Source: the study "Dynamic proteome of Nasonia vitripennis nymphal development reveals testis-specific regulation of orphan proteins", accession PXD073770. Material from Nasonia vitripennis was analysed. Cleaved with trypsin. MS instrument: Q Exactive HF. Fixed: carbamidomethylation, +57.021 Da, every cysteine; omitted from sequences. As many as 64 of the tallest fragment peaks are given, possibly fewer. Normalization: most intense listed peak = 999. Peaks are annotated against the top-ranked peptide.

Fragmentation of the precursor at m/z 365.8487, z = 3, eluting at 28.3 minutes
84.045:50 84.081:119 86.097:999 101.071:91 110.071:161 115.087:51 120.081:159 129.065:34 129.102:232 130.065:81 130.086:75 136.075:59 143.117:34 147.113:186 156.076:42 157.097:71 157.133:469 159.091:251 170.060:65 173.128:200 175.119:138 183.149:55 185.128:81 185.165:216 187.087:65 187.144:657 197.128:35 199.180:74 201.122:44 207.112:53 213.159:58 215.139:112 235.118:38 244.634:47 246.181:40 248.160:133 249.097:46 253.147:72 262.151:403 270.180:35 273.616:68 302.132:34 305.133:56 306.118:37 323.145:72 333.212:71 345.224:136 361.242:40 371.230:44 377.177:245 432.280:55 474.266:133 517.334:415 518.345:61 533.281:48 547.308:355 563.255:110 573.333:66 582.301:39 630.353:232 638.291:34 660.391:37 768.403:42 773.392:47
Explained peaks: Imm-Q-NH3 84.045, Imm-L/I 86.097, Imm-Q 101.071, Imm-H 110.071, Imm-W 159.091, y1 175.119, y2 262.151, y4-NH3 2+ 273.616, b3-H2O 305.133, b3-NH3 306.118, b3 323.145, y3 377.177, b5 533.281, y4 563.255, y6 773.392
Best hit: GQHPLWDSR (confidence 99%)
Molecular formula: C48H70N16O14
Precursor error: -1.3 ppm
Explained intensity: 33%
Backbone bonds with an ion: 5 of 8
Source protein: 1,4-alpha-glucan branching enzyme (100118463, A0A7M7H6I2)
Protein positions: 312-320
Precursor neutral mass: 1094.524 Da
Residues the ladder does not order: G1-H3, P4-L5
Further peaks fit a co-eluting peptide: AIDVSVK (2+), giving y1 147.113, b2 185.128, y2 246.181, y3 333.212, y4 432.280, y5 547.308, y6 660.391